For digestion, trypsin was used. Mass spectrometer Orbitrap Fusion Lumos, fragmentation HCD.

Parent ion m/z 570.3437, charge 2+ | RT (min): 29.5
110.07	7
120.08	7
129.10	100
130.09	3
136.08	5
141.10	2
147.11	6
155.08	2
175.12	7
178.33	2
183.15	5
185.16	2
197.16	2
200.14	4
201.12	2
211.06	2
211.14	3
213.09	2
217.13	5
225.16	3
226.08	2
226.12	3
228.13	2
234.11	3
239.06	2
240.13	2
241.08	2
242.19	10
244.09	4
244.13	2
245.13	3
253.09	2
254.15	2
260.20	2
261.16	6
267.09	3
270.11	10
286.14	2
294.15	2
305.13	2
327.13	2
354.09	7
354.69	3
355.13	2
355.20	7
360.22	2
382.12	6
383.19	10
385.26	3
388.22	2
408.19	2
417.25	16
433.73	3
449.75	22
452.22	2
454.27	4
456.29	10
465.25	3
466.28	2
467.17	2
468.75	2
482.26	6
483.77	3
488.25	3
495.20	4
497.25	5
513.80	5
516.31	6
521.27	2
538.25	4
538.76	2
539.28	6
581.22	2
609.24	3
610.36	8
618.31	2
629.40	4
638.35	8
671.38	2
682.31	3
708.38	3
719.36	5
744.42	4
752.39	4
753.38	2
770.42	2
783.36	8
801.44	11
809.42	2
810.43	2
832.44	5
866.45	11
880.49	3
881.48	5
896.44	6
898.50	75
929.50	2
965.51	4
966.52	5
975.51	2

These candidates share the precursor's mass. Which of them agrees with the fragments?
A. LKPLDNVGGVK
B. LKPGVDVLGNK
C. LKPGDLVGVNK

C
The b and y ion matches total 7 for A, 9 for B and 12 for C.

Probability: 99%
Identified fragments: 129.10 = y1-H2O, 898.50 = y9, 449.75 = y9 2+, 417.25 = y4, 801.44 = y8, 270.11 = int(PGD), 242.19 = b2, 383.19 = int(PGDL), 516.31 = y5, 147.11 = y1, 539.28 = int(PGDLVG), 261.16 = y2, 482.26 = int(PGDLV), 881.48 = y9-NH3, 513.80 = y10 2+, 744.42 = y7, 629.40 = y6, 880.49 = y9-H2O, 130.09 = y1-NH3, 225.16 = b2-NH3, 286.14 = int(GDL), 244.13 = y2-NH3, 360.22 = y3